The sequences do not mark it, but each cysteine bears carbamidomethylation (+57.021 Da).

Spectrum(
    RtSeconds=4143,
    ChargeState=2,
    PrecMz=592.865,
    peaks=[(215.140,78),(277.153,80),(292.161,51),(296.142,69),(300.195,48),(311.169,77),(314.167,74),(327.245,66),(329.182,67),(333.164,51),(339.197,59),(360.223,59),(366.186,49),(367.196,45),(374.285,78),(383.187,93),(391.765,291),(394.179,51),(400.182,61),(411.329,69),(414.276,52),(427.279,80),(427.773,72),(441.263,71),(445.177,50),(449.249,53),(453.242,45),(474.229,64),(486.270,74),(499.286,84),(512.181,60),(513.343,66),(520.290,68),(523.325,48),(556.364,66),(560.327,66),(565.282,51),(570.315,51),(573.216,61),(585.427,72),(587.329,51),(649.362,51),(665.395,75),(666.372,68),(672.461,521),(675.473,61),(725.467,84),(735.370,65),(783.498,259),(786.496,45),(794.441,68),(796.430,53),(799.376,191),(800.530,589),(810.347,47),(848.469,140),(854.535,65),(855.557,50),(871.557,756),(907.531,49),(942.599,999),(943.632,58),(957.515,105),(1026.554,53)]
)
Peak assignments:
- 585.427: y5
- 672.461: y6 +S
- 800.530: y7 +Q
- 871.557: y8 +A
- 942.599: y9 +A
- 314.167: b3 +EIA
- 783.498: y7-NH3
- 391.765: y7-H2O++
- 854.535: y8-NH3
- 427.279: y8-H2O++
- 427.773: y8-NH3++
- 367.196: b4-H2O
- 794.441: b8-H2O
- 907.531: b9-H2O
- 215.140: a2
- 311.169: QSL-H2O internal
- 329.182: QSL internal
Top hit: EIAAQSLVLLK
ID confidence: high, 99%
Modified residues: none
Explained intensity: 57%
Organism: Flavobacterium johnsoniae
Neutral mass: 1183.715 Da
Residues the ladder does not order: E1-I2, L7-K11

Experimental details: Organism(s): Flavobacterium johnsoniae. The sample: medium: CYE medium. Proteolysis was carried out with trypsin. Run on timsTOF Pro.